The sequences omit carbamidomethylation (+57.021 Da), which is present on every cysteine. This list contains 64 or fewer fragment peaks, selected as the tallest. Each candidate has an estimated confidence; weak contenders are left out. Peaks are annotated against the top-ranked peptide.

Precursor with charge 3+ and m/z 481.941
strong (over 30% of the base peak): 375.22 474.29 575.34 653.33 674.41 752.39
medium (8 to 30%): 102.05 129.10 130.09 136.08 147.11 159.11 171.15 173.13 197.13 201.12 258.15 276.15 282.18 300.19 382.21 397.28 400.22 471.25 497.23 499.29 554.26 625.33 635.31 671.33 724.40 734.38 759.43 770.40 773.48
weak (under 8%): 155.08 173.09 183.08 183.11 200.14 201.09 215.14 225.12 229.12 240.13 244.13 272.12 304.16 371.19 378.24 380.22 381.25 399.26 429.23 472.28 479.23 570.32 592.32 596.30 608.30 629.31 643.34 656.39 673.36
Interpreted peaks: 147.11 y1, 276.15 y2, 375.22 y3, 474.29 y4, 575.34 y5, 674.41 y6, 773.48 y7, 201.09 b2, 272.12 b3, 400.22 b4, 671.33 b7, 770.40 b8, 129.10 y1-H2O, 130.09 y1-NH3, 258.15 y2-H2O, 656.39 y6-H2O, 378.24 y7-H2O++, 183.08 b2-H2O, 382.21 b4-H2O, 497.23 b5-H2O, 554.26 b6-H2O, 653.33 b7-H2O, 752.39 b8-H2O, 102.05 a1, 173.09 a2, 244.13 a3, 643.34 a7, 173.13 internal-VT-CO, 183.11 internal-VT-H2O, 200.14 internal-AK, 201.12 internal-VT, 229.12 internal-VE, 282.18 internal-VVT-H2O, 300.19 internal-VVT, 371.19 internal-DGVV, 399.26 internal-VVVT, 429.23 internal-TVVE
Candidates:
- EAAKDGVVVTVVEK (confidence 99%)
PTMs: none | Calculated monoisotopic mass: 1442.7981 Da | Share of listed intensity explained: 76% | Cleavages seen: 10 of 13 | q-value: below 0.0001 | Measured neutral mass: 1442.801 Da

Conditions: Taxonomy: Sordaria macrospora. The sample: strain: R19027 (wild type); genotype: wild type; genome: PRJNA391581; material: mycelium; time: 7 days; medium: BMM liquid medium; method: trypsin digestion, pH 8. Peptides were generated by digestion with trypsin.